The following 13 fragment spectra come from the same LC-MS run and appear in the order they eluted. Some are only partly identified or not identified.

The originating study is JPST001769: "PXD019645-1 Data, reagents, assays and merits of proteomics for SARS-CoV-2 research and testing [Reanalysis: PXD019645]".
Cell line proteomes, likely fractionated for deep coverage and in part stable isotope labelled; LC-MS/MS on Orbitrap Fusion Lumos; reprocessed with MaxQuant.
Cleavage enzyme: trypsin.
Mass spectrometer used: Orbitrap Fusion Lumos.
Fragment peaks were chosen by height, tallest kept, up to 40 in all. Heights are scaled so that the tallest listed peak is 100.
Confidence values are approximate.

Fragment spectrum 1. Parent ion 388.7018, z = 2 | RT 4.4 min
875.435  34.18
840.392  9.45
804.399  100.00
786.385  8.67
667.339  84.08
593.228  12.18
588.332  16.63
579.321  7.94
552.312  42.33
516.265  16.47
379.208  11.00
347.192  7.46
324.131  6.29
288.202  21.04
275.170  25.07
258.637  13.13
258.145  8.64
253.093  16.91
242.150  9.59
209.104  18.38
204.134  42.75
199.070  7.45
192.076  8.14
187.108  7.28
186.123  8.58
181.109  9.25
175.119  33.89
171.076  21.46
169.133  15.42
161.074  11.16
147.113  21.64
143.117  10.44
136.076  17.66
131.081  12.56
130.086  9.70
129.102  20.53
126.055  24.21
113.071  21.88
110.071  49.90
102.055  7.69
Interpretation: no reliable match
Precursor neutral mass: 775.389 Da

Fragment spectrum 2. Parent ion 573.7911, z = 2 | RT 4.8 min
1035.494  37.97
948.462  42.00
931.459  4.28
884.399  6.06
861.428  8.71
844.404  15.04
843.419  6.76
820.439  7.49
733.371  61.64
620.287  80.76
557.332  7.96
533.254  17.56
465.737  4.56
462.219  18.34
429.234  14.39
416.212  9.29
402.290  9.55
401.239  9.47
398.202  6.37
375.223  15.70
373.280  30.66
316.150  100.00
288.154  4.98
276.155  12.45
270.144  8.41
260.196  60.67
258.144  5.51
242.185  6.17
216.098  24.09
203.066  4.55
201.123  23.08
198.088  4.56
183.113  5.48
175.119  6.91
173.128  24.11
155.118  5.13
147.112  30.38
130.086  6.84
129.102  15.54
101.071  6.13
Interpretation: EQRLSAADEK
ID confidence: 90%
Competing matches: none
Explained intensity: 33%
Precursor neutral mass: 1145.568 Da
Peak assignments:
  101.071 immonium Q
  129.102 y1-18
  130.086 y1-17
  147.112 y1
  258.144 y2-18
  276.155 y2
  462.219 y4
  533.254 y5
  620.287 y6
  733.371 y7

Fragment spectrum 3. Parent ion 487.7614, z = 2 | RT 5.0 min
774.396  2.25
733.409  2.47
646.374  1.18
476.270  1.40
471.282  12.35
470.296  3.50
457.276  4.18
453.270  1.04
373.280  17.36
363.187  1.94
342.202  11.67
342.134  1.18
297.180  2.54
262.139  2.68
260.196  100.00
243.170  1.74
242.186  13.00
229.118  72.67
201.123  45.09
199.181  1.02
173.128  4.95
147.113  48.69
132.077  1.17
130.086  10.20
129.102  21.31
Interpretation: SLTTDPNVK
ID confidence: 55%
Competing matches: none
Precursor neutral mass: 973.508 Da
Peak assignments:
  129.102 y1-18
  130.086 y1-17
  147.113 y1
  173.128 a2
  201.123 b2
  457.276 y4
  774.396 y7

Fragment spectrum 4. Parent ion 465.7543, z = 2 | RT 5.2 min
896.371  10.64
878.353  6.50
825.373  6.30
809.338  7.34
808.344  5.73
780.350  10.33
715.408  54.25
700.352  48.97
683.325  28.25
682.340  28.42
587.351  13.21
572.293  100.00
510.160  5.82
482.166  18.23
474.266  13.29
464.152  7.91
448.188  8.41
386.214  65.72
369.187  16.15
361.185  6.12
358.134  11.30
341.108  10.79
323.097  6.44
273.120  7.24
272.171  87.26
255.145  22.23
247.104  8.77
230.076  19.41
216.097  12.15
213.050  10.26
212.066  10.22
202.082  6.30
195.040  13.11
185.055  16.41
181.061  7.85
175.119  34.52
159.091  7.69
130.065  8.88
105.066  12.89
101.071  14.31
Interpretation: SQGAIIADR
ID confidence: 45%
Competing matches: SQGAIIGER, probability 40%; TNQILADR, probability 5%
Precursor neutral mass: 929.494 Da
Peak assignments, taking the likeliest candidate:
  101.071 immonium Q
  175.119 y1
  216.097 b2
  273.120 b3
  361.185 y3
  474.266 y4
  587.351 y5
  715.408 y7

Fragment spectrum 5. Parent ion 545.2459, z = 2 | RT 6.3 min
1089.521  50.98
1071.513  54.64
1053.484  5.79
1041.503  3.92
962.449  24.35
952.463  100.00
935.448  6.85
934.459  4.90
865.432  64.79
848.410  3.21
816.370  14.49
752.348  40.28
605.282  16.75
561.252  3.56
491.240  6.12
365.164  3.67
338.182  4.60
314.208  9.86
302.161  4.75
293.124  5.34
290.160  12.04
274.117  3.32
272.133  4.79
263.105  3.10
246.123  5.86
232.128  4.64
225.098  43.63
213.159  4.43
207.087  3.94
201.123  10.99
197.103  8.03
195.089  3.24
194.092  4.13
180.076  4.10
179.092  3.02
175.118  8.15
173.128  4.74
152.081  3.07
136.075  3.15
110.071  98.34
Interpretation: no peptide assigned
Precursor neutral mass: 1088.477 Da
A peptide near this m/z would explain some peaks: HSLFNAMNR [z=2] - y1 175.118, b2 225.098, b3 338.182, y4 491.240, y5 605.282, y6 752.348, y7 865.432, y8 952.463

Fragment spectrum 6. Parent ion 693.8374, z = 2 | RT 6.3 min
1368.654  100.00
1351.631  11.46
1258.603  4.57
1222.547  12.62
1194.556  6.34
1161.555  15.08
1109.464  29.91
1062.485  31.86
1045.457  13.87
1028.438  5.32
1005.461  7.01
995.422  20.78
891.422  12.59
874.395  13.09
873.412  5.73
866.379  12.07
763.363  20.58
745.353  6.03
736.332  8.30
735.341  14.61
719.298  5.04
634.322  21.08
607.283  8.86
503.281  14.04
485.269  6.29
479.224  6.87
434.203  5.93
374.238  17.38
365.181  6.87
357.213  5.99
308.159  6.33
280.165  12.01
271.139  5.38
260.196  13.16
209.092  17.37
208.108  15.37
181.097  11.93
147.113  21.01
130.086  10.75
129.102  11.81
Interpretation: QPVGNQEMENLK
ID confidence: 99%
Competing matches: none
Explained intensity: 71%
Precursor neutral mass: 1385.660 Da
Peak assignments:
  129.102 y1-18
  130.086 y1-17
  147.113 y1
  208.108 b2-18
  209.092 b2-17
  260.196 y2
  271.139 int. VGN
  308.159 b3-17
  357.213 y3-17
  365.181 b4-17
  374.238 y3
  479.224 b5-17
  485.269 y4-18
  503.281 y4
  607.283 b6-17
  634.322 y5
  735.341 b7-18
  745.353 y6-18
  763.363 y6
  866.379 b8-18
  873.412 y7-18
  874.395 y7-17
  891.422 y7
  995.422 b9-18
  1005.461 y8
  1045.457 y9-17
  1062.485 y9
  1109.464 b10-18
  1161.555 y10
  1222.547 b11-18
  1258.603 y11

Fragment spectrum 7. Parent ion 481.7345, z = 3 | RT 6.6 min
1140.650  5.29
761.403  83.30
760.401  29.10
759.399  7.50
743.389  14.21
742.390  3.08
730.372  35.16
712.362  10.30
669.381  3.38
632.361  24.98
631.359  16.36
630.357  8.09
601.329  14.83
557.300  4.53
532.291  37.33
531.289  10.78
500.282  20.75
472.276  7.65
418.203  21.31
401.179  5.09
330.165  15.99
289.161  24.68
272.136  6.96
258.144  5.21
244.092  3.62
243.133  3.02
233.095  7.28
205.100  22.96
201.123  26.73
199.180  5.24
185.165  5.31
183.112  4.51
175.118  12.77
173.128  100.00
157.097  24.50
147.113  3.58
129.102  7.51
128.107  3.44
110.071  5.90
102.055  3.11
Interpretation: unassigned
Precursor neutral mass: 1442.182 Da

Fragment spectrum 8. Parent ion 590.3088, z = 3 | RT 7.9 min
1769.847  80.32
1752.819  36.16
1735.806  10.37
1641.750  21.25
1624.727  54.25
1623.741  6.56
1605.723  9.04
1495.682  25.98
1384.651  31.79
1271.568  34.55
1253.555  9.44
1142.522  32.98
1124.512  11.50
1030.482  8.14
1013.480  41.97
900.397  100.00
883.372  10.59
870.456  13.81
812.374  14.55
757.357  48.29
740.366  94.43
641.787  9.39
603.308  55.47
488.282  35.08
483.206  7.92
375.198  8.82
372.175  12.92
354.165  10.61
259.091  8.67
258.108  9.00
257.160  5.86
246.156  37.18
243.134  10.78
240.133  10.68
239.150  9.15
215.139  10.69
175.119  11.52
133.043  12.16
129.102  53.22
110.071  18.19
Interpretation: not identified
Precursor neutral mass: 1767.905 Da

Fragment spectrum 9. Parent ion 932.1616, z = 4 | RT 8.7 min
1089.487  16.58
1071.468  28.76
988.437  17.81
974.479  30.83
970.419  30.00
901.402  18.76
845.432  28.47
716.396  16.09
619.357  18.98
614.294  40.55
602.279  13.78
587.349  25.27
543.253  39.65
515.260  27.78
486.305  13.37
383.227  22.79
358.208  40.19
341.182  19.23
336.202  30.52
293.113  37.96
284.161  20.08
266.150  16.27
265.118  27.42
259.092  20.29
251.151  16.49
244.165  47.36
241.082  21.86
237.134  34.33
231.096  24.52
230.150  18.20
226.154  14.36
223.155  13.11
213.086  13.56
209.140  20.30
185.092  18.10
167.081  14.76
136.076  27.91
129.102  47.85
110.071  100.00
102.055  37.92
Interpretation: no confident match
Precursor neutral mass: 3724.617 Da

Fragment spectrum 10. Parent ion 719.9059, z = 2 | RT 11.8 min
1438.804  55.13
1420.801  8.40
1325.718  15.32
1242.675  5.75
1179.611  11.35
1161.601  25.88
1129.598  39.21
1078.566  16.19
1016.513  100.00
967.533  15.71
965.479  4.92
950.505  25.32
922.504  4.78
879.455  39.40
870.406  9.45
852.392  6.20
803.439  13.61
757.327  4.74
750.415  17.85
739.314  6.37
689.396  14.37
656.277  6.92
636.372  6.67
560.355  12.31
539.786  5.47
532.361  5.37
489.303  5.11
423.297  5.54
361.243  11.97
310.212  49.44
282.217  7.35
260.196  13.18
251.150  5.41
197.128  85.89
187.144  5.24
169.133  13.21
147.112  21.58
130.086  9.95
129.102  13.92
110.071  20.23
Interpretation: unassigned
Precursor neutral mass: 1437.797 Da

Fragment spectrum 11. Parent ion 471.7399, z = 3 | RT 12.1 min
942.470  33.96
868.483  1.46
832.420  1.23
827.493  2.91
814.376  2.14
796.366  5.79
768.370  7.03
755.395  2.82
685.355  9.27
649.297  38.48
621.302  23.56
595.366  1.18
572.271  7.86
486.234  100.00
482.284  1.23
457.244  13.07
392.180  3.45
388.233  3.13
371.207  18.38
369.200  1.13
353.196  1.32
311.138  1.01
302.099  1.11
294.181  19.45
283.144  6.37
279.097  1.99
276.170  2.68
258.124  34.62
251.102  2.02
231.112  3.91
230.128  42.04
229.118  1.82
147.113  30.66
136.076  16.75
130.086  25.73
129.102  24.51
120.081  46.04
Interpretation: no confident match
Precursor neutral mass: 1412.198 Da

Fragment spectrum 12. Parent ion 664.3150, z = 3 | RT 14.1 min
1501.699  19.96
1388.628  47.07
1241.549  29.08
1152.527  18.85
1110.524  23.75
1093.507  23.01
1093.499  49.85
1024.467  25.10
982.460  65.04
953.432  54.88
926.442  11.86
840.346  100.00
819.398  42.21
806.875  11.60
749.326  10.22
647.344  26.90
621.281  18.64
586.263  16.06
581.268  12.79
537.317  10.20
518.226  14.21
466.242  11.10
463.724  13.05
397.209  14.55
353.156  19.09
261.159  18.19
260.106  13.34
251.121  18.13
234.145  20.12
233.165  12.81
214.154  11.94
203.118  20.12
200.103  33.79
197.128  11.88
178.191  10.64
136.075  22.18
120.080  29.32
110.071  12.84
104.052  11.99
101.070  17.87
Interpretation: unknown
Precursor neutral mass: 1989.923 Da

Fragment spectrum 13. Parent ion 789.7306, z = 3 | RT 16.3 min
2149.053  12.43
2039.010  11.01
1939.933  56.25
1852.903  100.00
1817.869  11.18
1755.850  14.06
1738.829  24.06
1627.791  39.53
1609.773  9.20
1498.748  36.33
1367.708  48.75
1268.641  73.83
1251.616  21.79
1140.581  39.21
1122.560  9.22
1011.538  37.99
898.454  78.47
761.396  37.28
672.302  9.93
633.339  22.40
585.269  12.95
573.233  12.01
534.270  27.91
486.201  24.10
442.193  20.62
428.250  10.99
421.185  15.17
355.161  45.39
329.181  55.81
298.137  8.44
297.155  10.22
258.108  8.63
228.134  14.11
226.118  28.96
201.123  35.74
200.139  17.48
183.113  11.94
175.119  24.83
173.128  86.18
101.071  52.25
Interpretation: no confident match
Precursor neutral mass: 2366.170 Da